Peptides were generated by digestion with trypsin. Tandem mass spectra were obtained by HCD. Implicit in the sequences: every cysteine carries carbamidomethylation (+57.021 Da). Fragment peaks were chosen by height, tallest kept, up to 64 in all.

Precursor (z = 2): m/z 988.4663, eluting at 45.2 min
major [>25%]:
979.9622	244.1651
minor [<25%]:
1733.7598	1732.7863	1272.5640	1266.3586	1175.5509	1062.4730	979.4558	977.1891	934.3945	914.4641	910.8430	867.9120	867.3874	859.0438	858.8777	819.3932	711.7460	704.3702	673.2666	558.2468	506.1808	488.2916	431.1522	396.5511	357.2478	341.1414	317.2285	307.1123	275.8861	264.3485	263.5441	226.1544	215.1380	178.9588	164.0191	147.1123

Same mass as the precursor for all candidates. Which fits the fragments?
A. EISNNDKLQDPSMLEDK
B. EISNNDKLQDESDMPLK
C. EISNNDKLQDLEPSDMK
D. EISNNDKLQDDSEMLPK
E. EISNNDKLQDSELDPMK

EISNNDKLQDDSEMLPK, candidate D. Ion matches (b and y): 8 for A, 11 for B, 8 for C, 14 for D and 8 for E.

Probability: 99%
Annotation:
147.11	y(1)
215.14	a(2)
226.15	y(2)-H2O
244.17	y(2)
357.25	y(3)
431.15	internal SNND
488.29	y(4)
558.25	b(5)
673.27	b(6)
704.37	y(6)
819.39	y(7)
858.88	y(15)-NH3++
867.39	y(15)++
914.46	b(8)
979.46	p-H2O++
979.96	p-NH3++
1062.47	y(9)
1175.55	y(10)
1272.56	b(11)
1732.79	b(15)